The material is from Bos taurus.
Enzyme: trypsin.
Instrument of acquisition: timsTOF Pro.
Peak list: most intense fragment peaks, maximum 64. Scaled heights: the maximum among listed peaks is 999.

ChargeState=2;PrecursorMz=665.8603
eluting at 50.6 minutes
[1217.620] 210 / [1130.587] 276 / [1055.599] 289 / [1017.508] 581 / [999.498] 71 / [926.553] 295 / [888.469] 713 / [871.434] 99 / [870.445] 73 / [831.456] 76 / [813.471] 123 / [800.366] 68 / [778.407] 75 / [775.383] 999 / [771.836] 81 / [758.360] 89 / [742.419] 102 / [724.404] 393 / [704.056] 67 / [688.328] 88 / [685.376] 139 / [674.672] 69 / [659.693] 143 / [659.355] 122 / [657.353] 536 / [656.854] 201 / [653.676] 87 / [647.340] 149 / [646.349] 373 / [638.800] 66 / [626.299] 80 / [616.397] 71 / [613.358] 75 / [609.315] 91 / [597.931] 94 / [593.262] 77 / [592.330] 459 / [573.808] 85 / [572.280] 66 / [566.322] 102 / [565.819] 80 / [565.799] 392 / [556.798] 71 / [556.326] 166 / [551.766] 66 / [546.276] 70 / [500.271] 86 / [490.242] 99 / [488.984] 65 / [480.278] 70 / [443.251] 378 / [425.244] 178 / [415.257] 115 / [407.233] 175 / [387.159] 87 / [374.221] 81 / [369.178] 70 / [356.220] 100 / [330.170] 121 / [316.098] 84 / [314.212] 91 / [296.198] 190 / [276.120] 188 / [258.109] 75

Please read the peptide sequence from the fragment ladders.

At charge 2+, a precursor m/z of 665.8603 gives a neutral mass of 1329.706 Da.

y ions: C-terminus first, starting mass water plus a proton (19.018):
y2 276.120: +257.102 = possibly A + W, or E + Q
y 646.349: +370.229 = residues not identified by this step
y 775.383: +129.034 = E
y 888.469: +113.086 = L/I
y 1017.508: +129.039 = E
y 1130.587: +113.079 = L/I
y 1217.620: +87.033 = S
From the last y ion up to MH+: 113.09 = L/I

b series, N-terminal residue first, counted from a proton (1.007):
b 314.212: +313.205 = residues not identified by this step
b 443.251: +129.039 = E
b 556.326: +113.075 = L/I
b 685.376: +129.050 = E
b 813.471: +128.095 = K
b 926.553: +113.082 = L/I
b 1055.599: +129.046 = E
From the final b ion to the full peptide (MH+, water subtracted): 257.10 = possibly A + W, or E + Q

That gives LSLELEKLE<gap 257.102>; these steps do not settle the rest. L = Leu or Ile.

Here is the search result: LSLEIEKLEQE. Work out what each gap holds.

QE accounts for the 257.102 gap (calc. 257.101).
The peptide's calculated mass is 1329.703 Da.

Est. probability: 0.99
Annotation: {"258.109": "y2-H2O", "276.120": "y2", "296.198": "b3-H2O", "314.212": "b3", "356.220": "int(LEI)", "407.233": "b7^2+", "415.257": "a4", "425.244": "b4-H2O", "443.251": "b4", "500.271": "int(EIEK)", "556.326": "b5", "556.798": "y9-H2O^2+", "565.799": "y9^2+", "592.330": "b10^2+", "609.315": "y10^2+", "646.349": "y5", "656.854": "prec-H2O^2+", "657.353": "prec-NH3^2+", "685.376": "b6", "758.360": "y6-NH3", "775.383": "y6", "813.471": "b7", "870.445": "y7-H2O", "871.434": "y7-NH3", "888.469": "y7", "926.553": "b8", "999.498": "y8-H2O", "1017.508": "y8", "1055.599": "b9", "1130.587": "y9", "1217.620": "y10"}